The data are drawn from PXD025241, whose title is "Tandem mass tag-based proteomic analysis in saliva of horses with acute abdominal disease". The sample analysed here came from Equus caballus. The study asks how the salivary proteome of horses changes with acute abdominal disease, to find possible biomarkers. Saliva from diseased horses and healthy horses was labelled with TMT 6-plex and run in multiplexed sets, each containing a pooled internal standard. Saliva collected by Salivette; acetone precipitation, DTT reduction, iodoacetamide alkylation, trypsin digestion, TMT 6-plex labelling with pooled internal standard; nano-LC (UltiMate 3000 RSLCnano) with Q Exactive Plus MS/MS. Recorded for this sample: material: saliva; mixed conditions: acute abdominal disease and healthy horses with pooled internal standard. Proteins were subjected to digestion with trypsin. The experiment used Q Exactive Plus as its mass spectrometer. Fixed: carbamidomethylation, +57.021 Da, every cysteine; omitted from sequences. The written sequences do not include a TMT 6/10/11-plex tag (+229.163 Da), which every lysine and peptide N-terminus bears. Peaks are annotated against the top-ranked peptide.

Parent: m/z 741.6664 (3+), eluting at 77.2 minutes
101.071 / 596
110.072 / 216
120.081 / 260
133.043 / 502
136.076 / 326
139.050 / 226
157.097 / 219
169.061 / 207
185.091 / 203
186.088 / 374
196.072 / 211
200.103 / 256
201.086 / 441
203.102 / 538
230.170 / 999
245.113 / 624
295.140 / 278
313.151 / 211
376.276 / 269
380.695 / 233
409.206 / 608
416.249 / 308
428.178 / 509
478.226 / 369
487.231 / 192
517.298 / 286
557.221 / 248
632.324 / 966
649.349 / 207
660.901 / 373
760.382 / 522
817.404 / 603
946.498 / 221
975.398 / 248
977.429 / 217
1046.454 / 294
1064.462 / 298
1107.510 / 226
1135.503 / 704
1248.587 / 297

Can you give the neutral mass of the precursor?
M = (m/z − 1.00728) × 3 = 2221.977 Da.

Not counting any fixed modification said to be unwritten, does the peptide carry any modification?
Negative.

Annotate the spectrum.
y10	975.40
b1	416.25
b2	517.30
b3	632.32
b4	760.38
b5	817.40
b6	977.43
b7	1064.46
b8	1135.50
b9	1248.59
y2-H2O	200.10
y2-NH3	201.09
b7-H2O	1046.45
a8	1107.51
int. PSQ-H2O	295.14
int. PSQ	313.15
int. PSQD	428.18
int. PSQDE	557.22
immonium Q	101.07
immonium C(cam)	133.04
intact tag	230.17

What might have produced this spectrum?
WTDQGCSALPSQDEGSGQA [99%]

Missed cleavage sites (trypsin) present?
Zero missed sites.

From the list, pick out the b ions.
b1, b2, b3, b4, b5, b6, b7, b8 and b9.

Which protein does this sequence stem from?
Polymeric immunoglobulin receptor (PIGR, A0A9L0T780), residues 600 to 618.

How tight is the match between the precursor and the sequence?
The m/z should be 741.6656 in theory, so the error is +1.1 ppm.